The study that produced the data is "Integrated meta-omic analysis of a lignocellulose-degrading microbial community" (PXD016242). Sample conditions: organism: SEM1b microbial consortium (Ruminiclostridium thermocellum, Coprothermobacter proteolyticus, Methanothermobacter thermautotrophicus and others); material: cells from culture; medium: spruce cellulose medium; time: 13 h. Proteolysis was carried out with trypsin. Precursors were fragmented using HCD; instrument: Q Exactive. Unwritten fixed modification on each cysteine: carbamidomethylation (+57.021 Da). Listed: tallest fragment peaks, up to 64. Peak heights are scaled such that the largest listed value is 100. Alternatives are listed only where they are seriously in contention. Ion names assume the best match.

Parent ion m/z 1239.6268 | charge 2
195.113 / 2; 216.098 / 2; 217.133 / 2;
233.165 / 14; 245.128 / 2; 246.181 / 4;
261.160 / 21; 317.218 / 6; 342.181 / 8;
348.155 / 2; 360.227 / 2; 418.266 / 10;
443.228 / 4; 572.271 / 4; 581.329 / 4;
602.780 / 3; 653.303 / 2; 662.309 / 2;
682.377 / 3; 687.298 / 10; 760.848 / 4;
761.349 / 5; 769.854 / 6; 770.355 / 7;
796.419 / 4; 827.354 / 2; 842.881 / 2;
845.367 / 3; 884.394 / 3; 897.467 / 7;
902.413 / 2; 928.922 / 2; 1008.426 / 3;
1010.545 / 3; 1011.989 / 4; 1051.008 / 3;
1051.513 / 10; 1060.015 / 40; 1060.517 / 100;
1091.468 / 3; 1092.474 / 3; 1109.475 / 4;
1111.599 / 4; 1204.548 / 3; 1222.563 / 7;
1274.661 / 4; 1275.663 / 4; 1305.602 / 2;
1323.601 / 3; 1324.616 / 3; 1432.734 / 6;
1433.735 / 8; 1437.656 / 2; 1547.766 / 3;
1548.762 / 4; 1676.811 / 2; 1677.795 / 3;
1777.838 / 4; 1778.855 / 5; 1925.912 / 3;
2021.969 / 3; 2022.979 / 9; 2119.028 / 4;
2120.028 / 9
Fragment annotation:
m/z 246.181: y2 +VK
m/z 317.218: y3 +A
m/z 418.266: y4 +T
m/z 581.329: y5 +Y
m/z 682.377: y6 +T
m/z 796.419: y7 +N
m/z 897.467: y8 +T
m/z 1010.545: y9 +I
m/z 1111.599: y10 +T
m/z 1274.661: y11 +Y
m/z 1432.734: y13 +GT
m/z 1547.766: y14 +D
m/z 1676.811: y15 +E
m/z 1777.838: y16 +T
m/z 2021.969: y18 +PF
m/z 2119.028: y19 +P
m/z 1060.015: y19^2
m/z 261.160: b2 +LF
m/z 360.227: b3 +V
m/z 1051.008: y19-18^2
m/z 1778.855: b16-18
m/z 233.165: a2
m/z 342.181: internal-PPF
m/z 443.228: internal-PPFT
m/z 572.271: internal-PPFTE
m/z 687.298: internal-PPFTED
m/z 1060.517: y19^2+i
m/z 1275.663: y11+i
m/z 1433.735: y13+i
m/z 1548.762: y14+i
m/z 2120.028: y19+i
Top hit: LFVPPFTEDGTYTITNTYTAVK, probability 99%
PTMs: none; Monoisotopic mass: 2477.2366 Da; Precursor mass error: +1.0 ppm; Bond coverage: 17 of 21; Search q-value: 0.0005; Protein match: Uncharacterized protein (MTH_60, O26166); Taxon: Methanothermobacter thermautotrophicus